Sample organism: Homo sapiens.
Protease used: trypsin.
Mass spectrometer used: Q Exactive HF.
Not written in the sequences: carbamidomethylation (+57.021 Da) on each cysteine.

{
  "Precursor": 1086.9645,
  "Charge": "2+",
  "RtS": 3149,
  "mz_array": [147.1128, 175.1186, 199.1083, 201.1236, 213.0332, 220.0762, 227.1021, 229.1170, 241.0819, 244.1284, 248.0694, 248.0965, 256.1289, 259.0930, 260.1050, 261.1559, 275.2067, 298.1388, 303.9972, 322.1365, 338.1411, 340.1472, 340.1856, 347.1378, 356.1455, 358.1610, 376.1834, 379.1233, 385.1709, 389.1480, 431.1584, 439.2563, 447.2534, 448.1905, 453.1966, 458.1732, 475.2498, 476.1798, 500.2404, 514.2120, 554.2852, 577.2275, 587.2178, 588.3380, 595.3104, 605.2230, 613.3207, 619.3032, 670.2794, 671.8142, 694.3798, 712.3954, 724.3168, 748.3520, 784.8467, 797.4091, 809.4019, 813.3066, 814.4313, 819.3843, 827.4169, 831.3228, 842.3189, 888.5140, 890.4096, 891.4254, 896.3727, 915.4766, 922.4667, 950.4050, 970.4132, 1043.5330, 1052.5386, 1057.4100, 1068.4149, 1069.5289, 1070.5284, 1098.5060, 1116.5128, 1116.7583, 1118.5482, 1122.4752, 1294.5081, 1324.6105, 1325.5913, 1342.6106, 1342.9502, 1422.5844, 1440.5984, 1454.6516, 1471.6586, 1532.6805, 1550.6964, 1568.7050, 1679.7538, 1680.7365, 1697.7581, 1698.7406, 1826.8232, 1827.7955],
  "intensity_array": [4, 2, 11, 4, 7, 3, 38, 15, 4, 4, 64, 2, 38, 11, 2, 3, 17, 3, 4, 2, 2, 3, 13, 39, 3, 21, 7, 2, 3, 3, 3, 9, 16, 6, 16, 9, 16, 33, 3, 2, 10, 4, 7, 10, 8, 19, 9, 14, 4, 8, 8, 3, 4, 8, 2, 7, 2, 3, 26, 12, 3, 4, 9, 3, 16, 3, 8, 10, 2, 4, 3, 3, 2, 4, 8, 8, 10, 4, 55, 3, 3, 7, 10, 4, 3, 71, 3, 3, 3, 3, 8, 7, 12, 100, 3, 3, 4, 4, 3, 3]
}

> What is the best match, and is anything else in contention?
SCVEEPEPEPEAAEGDGDKK
Probability: 0.99
Competing matches: none found

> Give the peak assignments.
147.11 [y1] | 199.11 [EP-CO internal] | 201.12 [VE-CO internal] | 220.08 [a2] | 227.10 [EP internal] | 229.12 [VE internal] | 241.08 [EE-H2O internal] | 244.13 [DK internal] | 248.07 [b2] | 259.09 [EE internal] | 260.11 [CV internal] | 275.21 [y2] | 298.14 [PEA internal] | 340.15 [VEE-H2O internal] | 347.14 [b3] | 356.15 [EEP internal] | 358.16 [VEE internal] | 389.15 [CVE internal] | 447.25 [y4] | 453.20 [EPEP internal] | 458.17 [b4-H2O] | 476.18 [b4] | 577.23 [a5] | 587.22 [b5-H2O] | 605.22 [b5] | 619.30 [y6] | 671.81 [y13²⁺] | 748.35 [y7] | 784.85 [y15²⁺] | 813.31 [b7-H2O] | 819.38 [y8] | 831.32 [b7] | 890.41 [y9] | 1057.41 [b9] | 1098.51 [y11-H2O] | 1116.51 [y11] | 1324.61 [y13-H2O] | 1325.59 [y13-NH3] | 1342.61 [y13] | 1471.66 [y14] | 1550.70 [y15-H2O] | 1568.71 [y15] | 1679.75 [y16-H2O] | 1680.74 [y16-NH3] | 1697.76 [y16]

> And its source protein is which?
Hepatoma-derived growth factor (HDGF, P51858), residues 107 to 126.